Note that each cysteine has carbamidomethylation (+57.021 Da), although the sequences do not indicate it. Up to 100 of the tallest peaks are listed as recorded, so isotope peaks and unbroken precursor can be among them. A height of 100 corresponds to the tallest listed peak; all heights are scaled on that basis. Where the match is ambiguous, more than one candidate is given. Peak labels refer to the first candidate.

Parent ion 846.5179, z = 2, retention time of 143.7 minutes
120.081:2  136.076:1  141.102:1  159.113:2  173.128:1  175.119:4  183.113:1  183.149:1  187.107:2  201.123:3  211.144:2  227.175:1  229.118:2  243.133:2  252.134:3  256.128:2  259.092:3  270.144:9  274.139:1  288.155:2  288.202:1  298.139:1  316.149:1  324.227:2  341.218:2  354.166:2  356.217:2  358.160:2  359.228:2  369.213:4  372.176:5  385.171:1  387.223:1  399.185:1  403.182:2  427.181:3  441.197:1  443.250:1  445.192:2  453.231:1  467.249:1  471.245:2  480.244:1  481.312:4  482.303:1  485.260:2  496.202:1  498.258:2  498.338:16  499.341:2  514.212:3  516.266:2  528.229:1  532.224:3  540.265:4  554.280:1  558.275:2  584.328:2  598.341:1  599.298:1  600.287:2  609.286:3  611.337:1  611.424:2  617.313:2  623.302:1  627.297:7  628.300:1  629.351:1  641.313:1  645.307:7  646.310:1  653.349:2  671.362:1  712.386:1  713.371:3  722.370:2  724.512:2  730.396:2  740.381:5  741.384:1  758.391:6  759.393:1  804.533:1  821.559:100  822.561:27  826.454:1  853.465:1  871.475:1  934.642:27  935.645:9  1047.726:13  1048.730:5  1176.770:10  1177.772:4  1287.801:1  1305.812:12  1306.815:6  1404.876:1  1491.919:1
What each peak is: y7 = 821.559, y7 isotope = 822.561, y8 = 934.642, y4 = 498.338, y9 = 1047.726, y11 = 1305.812, y10 = 1176.770, y8 isotope = 935.645, b3-18 = 270.144, b6 = 645.307, b6-18 = 627.297, b7 = 758.391, y11 isotope = 1306.815, internal EEL = 372.176, b7-18 = 740.381, y9 isotope = 1048.730, y10 isotope = 1177.772, y1 = 175.119, y4-17 = 481.312, b4-18 = 369.213, internal EE = 259.092, b2 = 201.123, internal EELL = 485.260, internal SSVE = 403.182, internal VEEL = 471.245, internal SVEE = 445.192, internal EEL-18 = 354.166, y5 = 611.424, b5-18 = 498.258, internal SV-28 = 159.113, internal VEE = 358.160, internal SSV-18 = 256.128, y4 isotope = 499.341, a4 = 359.228, a7 = 730.396, b3 = 288.155, internal LLP = 324.227, internal VE = 229.118, internal EL = 243.133, internal ELL = 356.217, internal SV = 187.107, internal LP = 211.144, b5 = 516.266, y6 = 724.512, a6 = 617.313, b8 = 871.475, internal SVE = 316.149, y7-17 = 804.533, b2-18 = 183.113, b4 = 387.223, b6-18 isotope = 628.300, a2 = 173.128, b7 isotope = 759.393, b7-18 isotope = 741.384, internal LL = 227.175, b6 isotope = 646.310, y12 = 1404.876, b8-18 = 853.465, internal SVE-18 = 298.139, internal SSV = 274.139, y11-18 = 1287.801, internal LP-28 = 183.149, y2 = 288.202, y13 = 1491.919
Top candidate: LSSVEELLPLIPIIR
P(correct): 0.99
Mods: none; Formula: C79H138N18O22; Monoisotopic mass: 1691.0233 Da; Error: -1.2 ppm; Matched intensity: 86%; Bonds covered: 12 of 14; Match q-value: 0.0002; Protein match: Uncharacterized protein (110681172, A0A903VD50); Residues: 655-669

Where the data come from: Sample origin: Aedes aegypti aegypti. Experimental condition: material: eggshell from mature ovarian follicles; extract: 6 M guanidine hydrochloride extraction, gel band; time: 4 days after blood meal. The digest was prepared with trypsin. Instrument used: Q Exactive Plus.